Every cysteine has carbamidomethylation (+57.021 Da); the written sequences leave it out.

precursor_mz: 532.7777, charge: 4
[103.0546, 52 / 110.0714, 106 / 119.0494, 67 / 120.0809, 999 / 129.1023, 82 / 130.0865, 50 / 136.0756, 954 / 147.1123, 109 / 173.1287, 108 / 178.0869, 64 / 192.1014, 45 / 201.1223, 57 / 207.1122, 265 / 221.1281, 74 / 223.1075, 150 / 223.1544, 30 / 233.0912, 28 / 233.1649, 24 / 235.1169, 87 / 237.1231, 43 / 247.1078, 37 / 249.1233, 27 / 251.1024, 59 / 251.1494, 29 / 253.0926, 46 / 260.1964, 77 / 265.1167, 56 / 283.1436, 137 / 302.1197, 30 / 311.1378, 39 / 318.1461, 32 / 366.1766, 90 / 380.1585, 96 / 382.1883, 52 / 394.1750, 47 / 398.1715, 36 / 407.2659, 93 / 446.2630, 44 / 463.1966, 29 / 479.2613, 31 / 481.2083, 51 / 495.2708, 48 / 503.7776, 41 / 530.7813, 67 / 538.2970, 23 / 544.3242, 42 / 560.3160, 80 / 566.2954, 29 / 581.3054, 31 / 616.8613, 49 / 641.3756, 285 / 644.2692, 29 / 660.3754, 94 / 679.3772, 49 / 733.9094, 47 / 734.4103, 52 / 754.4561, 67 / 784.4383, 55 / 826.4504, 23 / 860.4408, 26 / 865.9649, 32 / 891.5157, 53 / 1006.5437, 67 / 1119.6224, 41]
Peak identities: Imm-H (110.0714); Imm-F (120.0809); y1-18 (129.1023); y1-17 (130.0865); Imm-Y (136.0756); y1 (147.1123); int(SL-28) (173.1287); int(SL) (201.1223); int(TF-28) (221.1281); a2 (223.1075); int(HL-28) (223.1544); b2-18 (233.0912); int(PH) (235.1169); int(YT-28) (237.1231); int(YT-18) (247.1078); int(TF) (249.1233); b2 (251.1024); int(HL) (251.1494); int(DH) (253.0926); y2 (260.1964); int(YT) (265.1167); int(FY-28) (283.1436); int(FY) (311.1378); int(LDH) (366.1766); b3-18 (380.1585); int(PHF) (382.1883); b3 (398.1715); y3 (407.2659); y7(2+) (446.2630); int(LLDH) (479.2613); int(LPHF) (495.2708); y8(2+) (503.7776); y4 (544.3242); y9(2+) (560.3160); y10(2+) (616.8613); y5 (641.3756); b5-18 (644.2692); y11(2+) (660.3754); y12(2+) (733.9094); y12(2+) iso1 (734.4103); y6 (754.4561); y13(2+) (784.4383); y14(2+) (865.9649); y7 (891.5157); y8 (1006.5437); y9 (1119.6224)
Peptide candidates: {"YSFYTFSLLDHLPHFIK": "very high"}
Precursor mass error: -0.6 ppm
Explained intensity: 84%
Bond coverage: 15 of 16
Organism: Mus musculus
Residues whose order the peaks leave open: Y1-S2

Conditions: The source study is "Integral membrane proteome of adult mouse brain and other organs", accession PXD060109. The sample was obtained from Mus musculus. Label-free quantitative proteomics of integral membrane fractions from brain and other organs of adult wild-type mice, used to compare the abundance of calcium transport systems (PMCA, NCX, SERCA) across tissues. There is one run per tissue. Sample details: genotype: wild type; material: skeletal muscle; extract: integral membrane fraction (carbonate-extracted); time: adult. The enzyme used for digestion was trypsin.